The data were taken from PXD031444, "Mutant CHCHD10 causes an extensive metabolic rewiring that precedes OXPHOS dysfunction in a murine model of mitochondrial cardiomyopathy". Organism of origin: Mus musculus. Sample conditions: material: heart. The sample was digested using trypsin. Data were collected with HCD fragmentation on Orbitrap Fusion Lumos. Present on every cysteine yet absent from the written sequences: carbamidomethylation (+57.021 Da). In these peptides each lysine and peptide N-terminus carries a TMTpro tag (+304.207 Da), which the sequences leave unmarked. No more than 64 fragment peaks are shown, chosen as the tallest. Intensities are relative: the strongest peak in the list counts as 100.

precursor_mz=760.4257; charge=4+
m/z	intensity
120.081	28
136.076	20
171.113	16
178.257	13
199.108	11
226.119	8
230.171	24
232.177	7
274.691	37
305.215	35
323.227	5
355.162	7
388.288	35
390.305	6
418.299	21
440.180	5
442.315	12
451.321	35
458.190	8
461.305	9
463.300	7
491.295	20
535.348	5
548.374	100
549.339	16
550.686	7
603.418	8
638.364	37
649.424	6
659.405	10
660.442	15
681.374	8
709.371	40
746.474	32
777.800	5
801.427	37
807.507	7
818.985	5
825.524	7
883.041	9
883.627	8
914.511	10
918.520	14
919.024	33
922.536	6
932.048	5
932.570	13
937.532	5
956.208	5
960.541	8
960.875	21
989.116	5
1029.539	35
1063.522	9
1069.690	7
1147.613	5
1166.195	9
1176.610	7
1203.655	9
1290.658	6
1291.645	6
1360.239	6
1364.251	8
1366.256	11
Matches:
  WFYIDFGGLKPSGSEPTPK | 0.99
Modifications: only the fixed ones
Theoretical neutral mass: 3037.6735 Da
Precursor mass error: +0.1 ppm
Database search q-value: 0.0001
Observed mass: 3037.674 Da
Order not fixed by the main ion series: L9-K10, P11-E15
Fragment matches: 548.37 is y2 | 801.43 is b3 | 274.69 is y2++ | 638.36 is b2 | 451.32 is y1 | 305.22 is cleaved tag | 1029.54 is b5 | 746.47 is y4 | 120.08 is imm F | 136.08 is imm Y | 491.30 is b1 | 171.11 is int GL | 660.44 is int GGLK | 918.52 is b10++ | 199.11 is int PT | 914.51 is b4 | 1203.66 is y9 | 603.42 is int GLK | 458.19 is int PSGSE | 463.30 is a1 | 1176.61 is b6 | 649.42 is y3 | 1290.66 is b8 | 932.05 is y13++